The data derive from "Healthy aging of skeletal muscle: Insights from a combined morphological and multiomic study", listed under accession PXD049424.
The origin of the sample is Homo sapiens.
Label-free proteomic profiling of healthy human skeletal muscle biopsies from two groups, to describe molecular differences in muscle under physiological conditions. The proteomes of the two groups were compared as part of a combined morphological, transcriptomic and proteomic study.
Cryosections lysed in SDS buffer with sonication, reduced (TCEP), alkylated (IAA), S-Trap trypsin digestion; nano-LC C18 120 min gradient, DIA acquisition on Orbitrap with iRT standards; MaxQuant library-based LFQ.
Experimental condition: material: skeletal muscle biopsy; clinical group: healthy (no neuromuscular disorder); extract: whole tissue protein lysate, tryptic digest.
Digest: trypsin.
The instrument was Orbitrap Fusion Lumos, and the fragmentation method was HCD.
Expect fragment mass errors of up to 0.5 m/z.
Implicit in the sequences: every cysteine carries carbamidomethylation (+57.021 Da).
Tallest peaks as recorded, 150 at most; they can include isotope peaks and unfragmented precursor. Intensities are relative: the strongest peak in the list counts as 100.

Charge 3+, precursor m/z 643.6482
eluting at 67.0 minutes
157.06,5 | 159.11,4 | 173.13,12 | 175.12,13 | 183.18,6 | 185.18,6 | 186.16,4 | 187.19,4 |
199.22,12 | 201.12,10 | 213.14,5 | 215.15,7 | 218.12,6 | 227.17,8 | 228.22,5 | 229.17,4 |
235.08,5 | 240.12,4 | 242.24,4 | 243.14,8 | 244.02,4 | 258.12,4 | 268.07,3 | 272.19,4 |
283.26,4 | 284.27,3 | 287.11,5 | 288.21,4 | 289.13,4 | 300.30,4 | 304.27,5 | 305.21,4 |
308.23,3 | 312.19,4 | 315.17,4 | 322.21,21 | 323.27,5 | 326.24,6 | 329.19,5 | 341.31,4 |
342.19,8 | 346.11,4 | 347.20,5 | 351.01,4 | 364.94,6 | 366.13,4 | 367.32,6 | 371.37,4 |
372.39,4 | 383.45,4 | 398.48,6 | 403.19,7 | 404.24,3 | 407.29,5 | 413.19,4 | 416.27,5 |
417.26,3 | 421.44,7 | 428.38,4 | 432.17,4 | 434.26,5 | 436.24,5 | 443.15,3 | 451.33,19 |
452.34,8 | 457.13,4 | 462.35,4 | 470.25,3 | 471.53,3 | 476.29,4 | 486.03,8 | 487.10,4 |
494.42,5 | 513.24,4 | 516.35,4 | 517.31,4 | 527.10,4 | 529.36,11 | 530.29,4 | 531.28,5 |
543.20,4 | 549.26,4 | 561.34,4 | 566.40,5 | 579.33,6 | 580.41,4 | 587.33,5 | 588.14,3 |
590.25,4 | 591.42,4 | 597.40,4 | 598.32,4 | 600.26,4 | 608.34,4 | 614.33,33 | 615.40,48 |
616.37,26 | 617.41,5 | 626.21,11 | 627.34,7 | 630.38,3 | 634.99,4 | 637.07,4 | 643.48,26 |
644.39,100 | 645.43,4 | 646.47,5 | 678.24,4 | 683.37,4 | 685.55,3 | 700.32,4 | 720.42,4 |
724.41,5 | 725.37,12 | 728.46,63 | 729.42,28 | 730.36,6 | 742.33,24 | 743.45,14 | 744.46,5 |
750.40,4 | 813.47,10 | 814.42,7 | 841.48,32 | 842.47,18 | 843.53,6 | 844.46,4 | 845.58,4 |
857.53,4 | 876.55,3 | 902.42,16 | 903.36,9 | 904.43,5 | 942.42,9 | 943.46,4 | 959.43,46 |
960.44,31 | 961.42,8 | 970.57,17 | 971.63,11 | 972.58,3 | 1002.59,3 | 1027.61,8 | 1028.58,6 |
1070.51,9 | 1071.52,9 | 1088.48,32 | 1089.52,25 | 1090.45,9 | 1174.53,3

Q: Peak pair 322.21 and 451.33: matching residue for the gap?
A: Gap 129.12: glutamate (E), residue mass 129.04.

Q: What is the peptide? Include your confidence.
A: FRVPDLLEGCQYEFR (prob. 99%)

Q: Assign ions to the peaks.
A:
y(1)+ 175.12
y(2)+ 322.21
b(6)++ 364.94
b(3)+ 403.19
b(7)++ 421.44
y(3)-NH3+ 434.26
y(3)+ 451.33
y(3)+ iso1 452.34
b(8)++ 486.03
a(5)+ 587.33
b(5)-NH3+ 598.32
y(4)+ 614.33
b(5)+ 615.40
y(5)-H2O+ 724.41
y(5)-NH3+ 725.37
b(6)+ 728.46
b(6)+ iso1 729.42
y(5)+ 742.33
y(5)+ iso1 743.45
y(13)++ 813.47
b(7)+ 841.48
b(7)+ iso1 842.47
y(6)+ 902.42
y(6)+ iso1 903.36
y(7)-NH3+ 942.42
y(7)-NH3+ iso1 943.46
y(7)+ 959.43
y(7)+ iso1 960.44
b(8)+ 970.57
b(8)+ iso1 971.63
b(9)+ 1027.61
b(9)+ iso1 1028.58
y(8)-H2O+ 1070.51
y(8)+ 1088.48
y(8)+ iso1 1089.52

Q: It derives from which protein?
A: Titin (TTN, Q8WZ42), residues 17998 to 18012.

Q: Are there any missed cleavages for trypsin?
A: Yes: after R2 (1 in all).

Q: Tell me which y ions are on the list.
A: y1, y2, y3, y4, y5, y6, y7, y8 and y13.